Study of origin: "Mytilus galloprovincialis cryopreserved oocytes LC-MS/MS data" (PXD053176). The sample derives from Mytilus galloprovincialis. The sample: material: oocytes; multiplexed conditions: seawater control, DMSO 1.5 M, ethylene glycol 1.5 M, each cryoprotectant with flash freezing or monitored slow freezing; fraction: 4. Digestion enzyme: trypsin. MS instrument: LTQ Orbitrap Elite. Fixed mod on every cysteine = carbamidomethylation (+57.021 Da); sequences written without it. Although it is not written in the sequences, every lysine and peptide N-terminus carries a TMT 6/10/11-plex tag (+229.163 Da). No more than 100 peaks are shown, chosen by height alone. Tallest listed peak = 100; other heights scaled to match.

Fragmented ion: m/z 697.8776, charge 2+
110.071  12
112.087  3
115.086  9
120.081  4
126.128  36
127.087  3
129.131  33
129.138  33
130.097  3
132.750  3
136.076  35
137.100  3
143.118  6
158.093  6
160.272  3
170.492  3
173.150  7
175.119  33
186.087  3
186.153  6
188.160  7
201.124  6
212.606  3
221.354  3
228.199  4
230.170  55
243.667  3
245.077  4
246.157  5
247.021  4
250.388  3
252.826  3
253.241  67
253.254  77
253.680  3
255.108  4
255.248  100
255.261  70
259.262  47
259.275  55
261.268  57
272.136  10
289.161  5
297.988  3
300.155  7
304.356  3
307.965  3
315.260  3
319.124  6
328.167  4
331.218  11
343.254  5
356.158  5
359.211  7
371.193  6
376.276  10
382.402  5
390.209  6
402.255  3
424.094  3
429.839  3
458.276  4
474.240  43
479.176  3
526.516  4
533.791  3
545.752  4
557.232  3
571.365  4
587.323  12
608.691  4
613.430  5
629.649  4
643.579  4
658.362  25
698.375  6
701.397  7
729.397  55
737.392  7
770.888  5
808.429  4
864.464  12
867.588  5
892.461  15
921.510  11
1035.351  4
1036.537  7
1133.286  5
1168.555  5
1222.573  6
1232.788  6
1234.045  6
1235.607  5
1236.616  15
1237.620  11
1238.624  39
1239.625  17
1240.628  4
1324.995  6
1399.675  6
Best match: EDIAAYITNR, 0.99
PTMs: only the fixed ones; Formula: C58[13C]4H100N15[15N]O20; Theoretical neutral mass: 1393.7404 Da; Matched intensity: 37%; Backbone bonds with an ion: 9 of 9; Neutral mass: 1393.741 Da
Matched peaks: 112.087 (imm. R-NH3); 126.128 (reporter ion); 129.131 (reporter ion); 129.138 (reporter ion); 136.076 (imm. Y); 158.093 (y(1)-NH3); 175.119 (y(1)); 230.170 (cleaved tag); 272.136 (y(2)-NH3); 289.161 (y(2)); 300.155 (internal-DIA); 331.218 (a(1)); 359.211 (b(1)); 371.193 (internal-DIAA); 390.209 (y(3)); 474.240 (b(2)); 587.323 (b(3)); 658.362 (b(4)); 701.397 (a(5)); 729.397 (b(5)); 737.392 (y(6)); 808.429 (y(7)); 864.464 (a(6)); 892.461 (b(6)); 921.510 (y(8)); 1036.537 (y(9))